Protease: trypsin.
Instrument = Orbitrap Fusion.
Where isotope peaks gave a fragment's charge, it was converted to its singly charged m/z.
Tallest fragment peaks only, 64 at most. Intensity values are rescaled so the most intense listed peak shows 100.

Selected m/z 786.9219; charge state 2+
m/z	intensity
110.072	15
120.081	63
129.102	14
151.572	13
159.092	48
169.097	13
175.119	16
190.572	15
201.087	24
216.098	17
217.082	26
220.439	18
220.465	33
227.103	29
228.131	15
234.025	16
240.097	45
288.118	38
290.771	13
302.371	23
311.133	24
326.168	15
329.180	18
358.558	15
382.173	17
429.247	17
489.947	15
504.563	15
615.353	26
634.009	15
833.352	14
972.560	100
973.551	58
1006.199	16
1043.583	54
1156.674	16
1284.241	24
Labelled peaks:
imm. F 120.08
y1 175.12
b2 217.08
b3 288.12
internal LAPF 429.25
y5 615.35
y8 972.56
y9 1043.58
y10 1156.67
Proposed peptide: SEAELAPFLAIQQR
Certainty: almost certain, 99%
Matched intensity: 37% | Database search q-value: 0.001 | Residues the ladder does not order: S1-E2, P7-L9, A10-Q13